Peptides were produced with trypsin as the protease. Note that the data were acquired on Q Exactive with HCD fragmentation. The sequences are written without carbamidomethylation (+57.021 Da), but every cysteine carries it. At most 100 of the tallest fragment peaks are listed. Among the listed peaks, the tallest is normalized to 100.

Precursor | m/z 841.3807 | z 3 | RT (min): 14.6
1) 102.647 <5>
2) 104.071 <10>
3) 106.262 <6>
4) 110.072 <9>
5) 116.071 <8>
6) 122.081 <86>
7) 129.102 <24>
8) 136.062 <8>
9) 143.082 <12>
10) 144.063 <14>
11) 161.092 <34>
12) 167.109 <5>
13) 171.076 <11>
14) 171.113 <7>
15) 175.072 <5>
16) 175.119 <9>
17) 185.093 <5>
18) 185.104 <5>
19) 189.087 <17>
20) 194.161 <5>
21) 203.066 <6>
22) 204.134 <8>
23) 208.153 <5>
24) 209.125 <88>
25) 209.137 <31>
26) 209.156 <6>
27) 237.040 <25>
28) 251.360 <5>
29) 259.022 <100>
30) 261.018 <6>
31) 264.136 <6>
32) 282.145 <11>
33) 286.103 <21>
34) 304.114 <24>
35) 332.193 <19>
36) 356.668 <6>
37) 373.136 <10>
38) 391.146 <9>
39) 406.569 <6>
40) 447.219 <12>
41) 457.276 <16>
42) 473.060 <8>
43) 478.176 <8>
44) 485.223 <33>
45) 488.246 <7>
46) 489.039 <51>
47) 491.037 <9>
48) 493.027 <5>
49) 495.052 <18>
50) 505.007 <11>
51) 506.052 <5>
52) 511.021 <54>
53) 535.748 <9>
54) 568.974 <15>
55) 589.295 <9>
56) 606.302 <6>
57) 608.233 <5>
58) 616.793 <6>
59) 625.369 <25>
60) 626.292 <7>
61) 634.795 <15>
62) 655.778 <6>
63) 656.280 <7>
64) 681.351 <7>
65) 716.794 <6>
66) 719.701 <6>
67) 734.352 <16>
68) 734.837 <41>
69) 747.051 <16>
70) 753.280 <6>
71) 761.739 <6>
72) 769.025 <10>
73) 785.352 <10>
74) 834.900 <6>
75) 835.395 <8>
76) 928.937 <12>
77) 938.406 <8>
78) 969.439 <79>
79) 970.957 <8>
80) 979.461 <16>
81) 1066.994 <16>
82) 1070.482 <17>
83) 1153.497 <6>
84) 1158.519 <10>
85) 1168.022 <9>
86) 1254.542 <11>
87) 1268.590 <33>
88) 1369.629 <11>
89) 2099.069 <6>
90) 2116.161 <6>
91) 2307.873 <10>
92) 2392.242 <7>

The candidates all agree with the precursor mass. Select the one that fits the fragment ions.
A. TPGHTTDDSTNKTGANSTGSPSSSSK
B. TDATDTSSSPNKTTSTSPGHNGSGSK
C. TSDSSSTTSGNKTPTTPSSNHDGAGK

Choice C, TSDSSSTTSGNKTPTTPSSNHDGAGK.

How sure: near certain, 99%
Fragment matches: 110.072 [immonium H], 129.102 [y1-H2O], 161.092 [a2], 171.076 [b2-H2O], 189.087 [b2], 204.134 [y2], 286.103 [b3-H2O], 304.114 [b3], 332.193 [y4], 373.136 [b4-H2O], 391.146 [b4], 447.219 [y5], 478.176 [b5], 485.223 [y10^2], 535.748 [y11^2], 634.795 [y13^2], 785.352 [y8], 834.900 [y17^2], 835.395 [y17^2+i], 928.937 [y19^2], 969.439 [y10], 970.957 [y20-NH3^2], 979.461 [y20^2], 1070.482 [y11], 1153.497 [b12], 1158.519 [y24-H2O^2], 1254.542 [b13], 1268.590 [y13], 1369.629 [y14]